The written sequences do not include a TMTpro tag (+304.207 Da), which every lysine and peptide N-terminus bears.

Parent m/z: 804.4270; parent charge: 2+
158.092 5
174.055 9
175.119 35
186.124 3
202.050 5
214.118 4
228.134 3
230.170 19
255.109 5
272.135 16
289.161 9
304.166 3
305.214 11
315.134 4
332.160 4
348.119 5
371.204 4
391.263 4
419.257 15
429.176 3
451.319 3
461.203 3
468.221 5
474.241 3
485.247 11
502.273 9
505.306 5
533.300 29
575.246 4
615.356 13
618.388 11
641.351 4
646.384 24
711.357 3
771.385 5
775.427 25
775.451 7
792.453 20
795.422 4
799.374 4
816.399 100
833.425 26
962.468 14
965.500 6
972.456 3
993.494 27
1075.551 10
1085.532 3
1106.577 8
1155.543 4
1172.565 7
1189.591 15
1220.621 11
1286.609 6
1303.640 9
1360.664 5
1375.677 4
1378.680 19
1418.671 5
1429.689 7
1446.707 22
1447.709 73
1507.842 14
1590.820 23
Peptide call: NNIEW[Dioxidation]LNVNR
Assignment confidence: 0.90
Modified residues: dioxidation on W5 | Elemental formula: C63[13C]7H111N19[15N]2O22 | Calculated monoisotopic mass: 1606.8388 Da | Precursor error: +0.4 ppm | Share of listed intensity explained: 62% | Precursor neutral mass: 1606.839 Da | Stretches of unproven order: none
Assigned peaks: 158.092 is y1-17, 175.119 is y1, 186.124 is int(NV-28), 214.118 is int(NV), 228.134 is int(NI), 272.135 is y2-17, 289.161 is y2, 304.166 is int(W[Dioxidation]L-28), 305.214 is tag ion, 332.160 is int(W[Dioxidation]L), 348.119 is int(EW[Dioxidation]), 371.204 is y3-17, 391.263 is a1, 419.257 is b1, 461.203 is int(IEW[Dioxidation]), 485.247 is y4-17, 502.273 is y4, 505.306 is a2, 533.300 is b2, 575.246 is int(NIEW[Dioxidation]), 615.356 is y5, 618.388 is a3, 646.384 is b3, 775.427 is b4, 795.422 is prec-18^2, 816.399 is y6-17, 833.425 is y6, 962.468 is y7, 965.500 is a5, 993.494 is b5, 1075.551 is y8, 1106.577 is b6, 1172.565 is y9-17, 1189.591 is y9, 1220.621 is b7

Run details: This one is from Mus musculus. Experimental condition: strain: C57BL/6J; genotype: wild type; mixed in run: ages 6, 15, 24 and 30 months. The sample was digested using trypsin. Instrument of acquisition: Orbitrap Fusion Lumos.